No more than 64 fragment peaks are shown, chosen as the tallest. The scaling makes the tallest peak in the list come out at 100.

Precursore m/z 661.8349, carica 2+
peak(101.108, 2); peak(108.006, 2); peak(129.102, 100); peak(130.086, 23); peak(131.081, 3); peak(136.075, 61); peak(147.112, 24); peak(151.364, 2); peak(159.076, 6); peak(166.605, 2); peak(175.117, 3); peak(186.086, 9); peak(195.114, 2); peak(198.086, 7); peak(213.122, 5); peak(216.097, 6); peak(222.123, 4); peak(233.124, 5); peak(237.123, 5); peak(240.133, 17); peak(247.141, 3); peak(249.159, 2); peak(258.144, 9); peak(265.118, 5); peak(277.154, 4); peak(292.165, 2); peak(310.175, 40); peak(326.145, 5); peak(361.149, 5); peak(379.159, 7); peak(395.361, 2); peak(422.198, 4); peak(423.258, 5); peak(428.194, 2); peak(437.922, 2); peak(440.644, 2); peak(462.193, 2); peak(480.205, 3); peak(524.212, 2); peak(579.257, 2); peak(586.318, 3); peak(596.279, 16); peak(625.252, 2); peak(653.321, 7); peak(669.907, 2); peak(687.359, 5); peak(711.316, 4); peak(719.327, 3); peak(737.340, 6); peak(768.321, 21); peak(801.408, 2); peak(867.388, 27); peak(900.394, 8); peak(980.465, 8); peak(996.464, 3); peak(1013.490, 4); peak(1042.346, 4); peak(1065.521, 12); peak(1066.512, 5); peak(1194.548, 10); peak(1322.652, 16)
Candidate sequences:
1) KETYNTYIYK	near certain
Calculated monoisotopic mass: 1321.6554 Da
Error: -0.1 ppm
Backbone bonds with an ion: 8 of 9
Order not fixed by the main ion series: T3-Y4
Peak annotations: y1-H2O+ 129.102, immonium Y 136.075, y2+ 310.175, y1+ 147.112, y1-NH3+ 130.086, b2-H2O+ 240.133, precursor+ 1322.652, y8+ 1065.521, y9+ 1194.548, b2+ 258.144, b7+ 900.394, precursor-NH3++ 653.321, internal TYN 379.159, internal NT-H2O 198.086, internal NT 216.097, b6+ 737.340, y3+ 423.258, internal TYN-H2O 361.149, y5+ 687.359, internal TY 265.118, internal TY-CO 237.123, internal YI 277.154, b8+ 1013.490, b8-NH3+ 996.464, y4+ 586.318, b6-H2O+ 719.327, internal TYNT 480.205, y6+ 801.408, y2-H2O+ 292.165, internal YI-CO 249.159, a1+ 101.108

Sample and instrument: Taxonomy: Saccharomycopsis capsularis. Experimental condition: strain: NRRL Y-17639; genotype: wild type; material: cells; medium: YPD agar; time: vegetative growth, 3 days. Cleaved with trypsin. Measured on Q Exactive. Multiply charged fragments may be listed at their singly charged m/z, since the data were charge-deconvoluted.